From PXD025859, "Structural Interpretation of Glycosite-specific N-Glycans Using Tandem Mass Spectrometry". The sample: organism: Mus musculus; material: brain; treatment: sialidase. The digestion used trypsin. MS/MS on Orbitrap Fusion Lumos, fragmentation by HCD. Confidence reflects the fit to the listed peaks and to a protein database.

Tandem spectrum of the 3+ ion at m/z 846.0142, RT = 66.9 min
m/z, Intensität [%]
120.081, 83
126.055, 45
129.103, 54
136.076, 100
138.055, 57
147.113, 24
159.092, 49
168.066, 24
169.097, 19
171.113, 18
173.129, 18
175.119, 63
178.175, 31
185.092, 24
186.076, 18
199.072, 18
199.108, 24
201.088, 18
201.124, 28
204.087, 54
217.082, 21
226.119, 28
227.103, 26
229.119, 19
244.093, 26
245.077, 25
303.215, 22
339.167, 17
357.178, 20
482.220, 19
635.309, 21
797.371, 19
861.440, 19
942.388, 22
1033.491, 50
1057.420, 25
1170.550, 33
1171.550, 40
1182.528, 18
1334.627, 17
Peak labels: 120.081 -> F immonium, 136.076 -> Y immonium, 159.092 -> W immonium, 175.119 -> y1, 199.108 -> a2, 227.103 -> b2, 482.220 -> y3, 942.388 -> y7, 1057.420 -> y8
Sequence: PEGSSPGTSESWNYDSNC[+57.0215]VFC[+57.0215]R
P(correct): 60%
Next best: -
Observed mass: 2535.021 Da